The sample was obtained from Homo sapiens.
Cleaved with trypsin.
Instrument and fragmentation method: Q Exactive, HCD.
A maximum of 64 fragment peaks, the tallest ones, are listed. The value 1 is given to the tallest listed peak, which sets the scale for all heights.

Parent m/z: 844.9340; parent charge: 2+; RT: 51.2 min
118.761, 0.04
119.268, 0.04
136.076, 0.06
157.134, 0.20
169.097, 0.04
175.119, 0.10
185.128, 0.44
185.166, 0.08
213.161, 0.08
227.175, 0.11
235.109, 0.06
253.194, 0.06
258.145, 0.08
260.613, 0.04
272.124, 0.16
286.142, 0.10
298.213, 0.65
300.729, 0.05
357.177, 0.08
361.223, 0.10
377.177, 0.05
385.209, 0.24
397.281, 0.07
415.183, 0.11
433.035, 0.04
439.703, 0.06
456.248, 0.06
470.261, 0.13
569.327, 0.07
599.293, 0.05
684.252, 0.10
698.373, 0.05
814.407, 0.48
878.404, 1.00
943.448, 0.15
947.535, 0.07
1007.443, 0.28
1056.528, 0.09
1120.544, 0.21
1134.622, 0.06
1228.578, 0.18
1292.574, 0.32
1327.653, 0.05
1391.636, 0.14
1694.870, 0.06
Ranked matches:
1) AILVD(cam)LEPGTM(ox)DSVR, moderate
2) AILVD(cam)LEP(ox)GTMDSVR, very low
Too few site-determining ions to place the modification firmly.
Measured neutral mass: 1687.853 Da
Peak identities, assuming the first:
y8	878.40
b3	298.21
y8-CH4SO	814.41
b2	185.13
y11	1292.57
y9	1007.44
internal-LVD(cam)	385.21
y10	1120.54
a2	157.13
y11-CH4SO	1228.58
internal-VD(cam)	272.12
y9-CH4SO	943.45
y12	1391.64
internal-D(cam)LE	415.18
internal-IL	227.18
internal-D(cam)L	286.14
y1	175.12
y3	361.22
y10-CH4SO	1056.53
internal-D(cam)L-CO	258.15
internal-LV	213.16
internal-LV-CO	185.17
b9-H2O	947.54
b4	397.28
b5	569.33
y8++	439.70
y12-CH4SO	1327.65